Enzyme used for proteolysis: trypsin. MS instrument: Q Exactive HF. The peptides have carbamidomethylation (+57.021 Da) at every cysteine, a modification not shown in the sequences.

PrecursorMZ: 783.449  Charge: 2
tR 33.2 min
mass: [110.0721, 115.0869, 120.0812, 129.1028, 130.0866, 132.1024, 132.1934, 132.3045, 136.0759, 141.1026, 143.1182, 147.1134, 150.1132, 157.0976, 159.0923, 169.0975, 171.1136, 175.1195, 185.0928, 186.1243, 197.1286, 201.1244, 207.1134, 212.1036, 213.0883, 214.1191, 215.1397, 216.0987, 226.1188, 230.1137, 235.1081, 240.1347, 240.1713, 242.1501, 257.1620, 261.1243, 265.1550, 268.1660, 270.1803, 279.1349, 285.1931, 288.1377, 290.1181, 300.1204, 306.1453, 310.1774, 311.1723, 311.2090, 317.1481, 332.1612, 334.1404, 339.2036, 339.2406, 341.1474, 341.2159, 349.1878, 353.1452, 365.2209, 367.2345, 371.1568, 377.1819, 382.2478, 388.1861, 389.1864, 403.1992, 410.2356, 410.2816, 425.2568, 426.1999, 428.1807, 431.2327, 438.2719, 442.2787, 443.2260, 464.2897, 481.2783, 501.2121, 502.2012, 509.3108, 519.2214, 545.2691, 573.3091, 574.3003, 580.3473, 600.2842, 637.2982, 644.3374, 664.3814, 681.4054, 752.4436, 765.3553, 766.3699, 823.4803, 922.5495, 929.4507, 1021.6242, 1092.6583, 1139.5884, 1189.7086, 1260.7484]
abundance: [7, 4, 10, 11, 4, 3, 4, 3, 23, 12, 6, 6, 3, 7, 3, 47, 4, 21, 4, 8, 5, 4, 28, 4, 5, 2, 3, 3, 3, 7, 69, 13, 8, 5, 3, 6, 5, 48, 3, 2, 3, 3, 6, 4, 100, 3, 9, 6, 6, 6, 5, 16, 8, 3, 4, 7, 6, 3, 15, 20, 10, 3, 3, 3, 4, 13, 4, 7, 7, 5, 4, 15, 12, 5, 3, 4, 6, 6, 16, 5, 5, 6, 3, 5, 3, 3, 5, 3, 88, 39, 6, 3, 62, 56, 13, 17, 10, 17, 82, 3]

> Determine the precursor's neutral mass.
1564.883 Da, where the mass equals 2 times (m/z − 1.00728).

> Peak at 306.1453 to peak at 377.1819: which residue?
Spacing 71.0366 -> alanine (A), residue mass 71.0371.

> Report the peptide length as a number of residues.
17 residues in total.

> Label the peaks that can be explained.
y1 +R at 175.1195; y4 +PAV at 442.2787; y7 +PAA at 681.4054; y8 +A at 752.4436; y9 +A at 823.4803; y10 +V at 922.5495; y11 +V at 1021.6242; y12 +A at 1092.6583; y13 +P at 1189.7086; y14 +A at 1260.7484; b2 +AY at 235.1081; b3 +A at 306.1453; b4 +A at 377.1819; b6 +PA at 545.2691; b7 +V at 644.3374; y2-NH3 at 257.1620; y7-NH3 at 664.3814; b3-H2O at 288.1377; a2 at 207.1134; a4 at 349.1878; internal AP-CO at 141.1026; internal AV-CO at 143.1182; internal AP at 169.0975; internal AV at 171.1136; internal AAP at 240.1347; internal VAA at 242.1501; internal PAV at 268.1660; internal AVV at 270.1803; internal AAPA at 311.1723; internal APAV at 339.2036; internal PAVV at 367.2345; internal YAAP at 403.1992; internal PAVVA at 438.2719; internal PAVVAA at 509.3108; imm(Y) at 136.0759

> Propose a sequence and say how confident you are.
AYAAPAVVAAPAAPAVR
Probability correct: 99%

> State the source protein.
Cuticle protein 19.8 (P82166, Locusta migratoria), residues 18 to 34.